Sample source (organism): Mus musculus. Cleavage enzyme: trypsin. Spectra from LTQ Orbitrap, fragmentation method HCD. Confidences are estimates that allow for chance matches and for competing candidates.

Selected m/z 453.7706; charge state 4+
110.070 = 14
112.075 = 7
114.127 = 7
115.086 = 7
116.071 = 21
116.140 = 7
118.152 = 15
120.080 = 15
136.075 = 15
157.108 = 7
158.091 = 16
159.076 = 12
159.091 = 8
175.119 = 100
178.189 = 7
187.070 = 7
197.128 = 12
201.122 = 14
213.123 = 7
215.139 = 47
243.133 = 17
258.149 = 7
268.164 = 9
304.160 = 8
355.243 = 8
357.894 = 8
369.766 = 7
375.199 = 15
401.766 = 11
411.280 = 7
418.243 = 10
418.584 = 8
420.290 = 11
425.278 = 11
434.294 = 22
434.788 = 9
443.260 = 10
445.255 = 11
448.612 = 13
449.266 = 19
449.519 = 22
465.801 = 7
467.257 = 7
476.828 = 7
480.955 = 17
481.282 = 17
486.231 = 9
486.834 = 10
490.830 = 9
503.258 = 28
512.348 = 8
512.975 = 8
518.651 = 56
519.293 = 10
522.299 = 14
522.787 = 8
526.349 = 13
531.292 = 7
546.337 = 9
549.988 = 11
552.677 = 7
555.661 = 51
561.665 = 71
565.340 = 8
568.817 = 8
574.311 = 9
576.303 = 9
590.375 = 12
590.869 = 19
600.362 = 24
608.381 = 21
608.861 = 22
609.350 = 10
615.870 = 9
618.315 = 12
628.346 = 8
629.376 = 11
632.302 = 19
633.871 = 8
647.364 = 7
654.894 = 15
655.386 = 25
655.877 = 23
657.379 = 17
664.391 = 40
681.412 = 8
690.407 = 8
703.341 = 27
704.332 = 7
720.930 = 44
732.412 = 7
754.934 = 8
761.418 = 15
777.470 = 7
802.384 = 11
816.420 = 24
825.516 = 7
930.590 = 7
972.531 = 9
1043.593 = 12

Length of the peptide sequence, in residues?
15 amino acid residues.

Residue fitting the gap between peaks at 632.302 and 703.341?
The observed gap, 71.039, agrees with the residue mass of alanine (A), 71.037.

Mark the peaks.
157.108 = y1-18, 158.091 = y1-17, 175.119 = y1, 215.139 = EL-28 internal, 243.133 = EL internal, 304.160 = y2, 375.199 = y3, 443.260 = y11^3, 449.266 = parent-18^4, 449.519 = parent-17^4, 480.955 = y12^3, 486.231 = y4-17, 503.258 = y4, 518.651 = y13^3, 522.299 = y9^2, 561.665 = y14^3, 600.362 = y10^2, 632.302 = y5, 655.386 = y11-18^2, 655.877 = y11-17^2, 664.391 = y11^2, 703.341 = y6, 720.930 = y12^2, 777.470 = y13^2, 816.420 = y7, 972.531 = y8, 1043.593 = y9

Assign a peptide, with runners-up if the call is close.
1) (me2)-TELIQK(me2)AK(me2)LAEQAER (90%)

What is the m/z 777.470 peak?
m/z 777.470 is labelled y13^2, which refers to the last 13 residues (LIQKAKLAEQAER), charge 2+.

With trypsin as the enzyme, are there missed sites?
No, none.